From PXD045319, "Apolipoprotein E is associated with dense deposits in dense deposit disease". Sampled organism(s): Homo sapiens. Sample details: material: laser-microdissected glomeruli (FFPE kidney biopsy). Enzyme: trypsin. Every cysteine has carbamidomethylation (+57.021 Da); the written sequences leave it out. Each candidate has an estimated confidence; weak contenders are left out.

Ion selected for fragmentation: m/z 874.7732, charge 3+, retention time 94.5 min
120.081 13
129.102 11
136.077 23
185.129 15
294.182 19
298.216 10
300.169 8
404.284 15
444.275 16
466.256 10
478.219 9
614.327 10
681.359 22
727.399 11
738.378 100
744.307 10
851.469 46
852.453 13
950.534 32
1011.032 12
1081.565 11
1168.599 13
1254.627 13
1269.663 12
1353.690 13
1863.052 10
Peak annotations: 294.182 is y2, 681.359 is y7, 738.378 is y8, 851.469 is y9, 950.534 is y10, 1081.565 is y11, 1168.599 is y12, 1269.663 is y13, 185.129 is b2, 298.216 is b3, 727.399 is b6, 129.102 is y1-H2O, 300.169 is internal IW, 120.081 is immonium F, 136.077 is immonium Y
Rank 1: IAIWGWSYGGYVTSMVLGSGSGVFK 90%
Theoretical neutral mass: 2621.2988 Da
Precursor mass error: -0.4 ppm
Bond coverage: 11 of 24
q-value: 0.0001
Neutral mass: 2621.298 Da
Residues the ladder does not order: I1-A2, W4-W6, S7-V12, S19-V23, F24-K25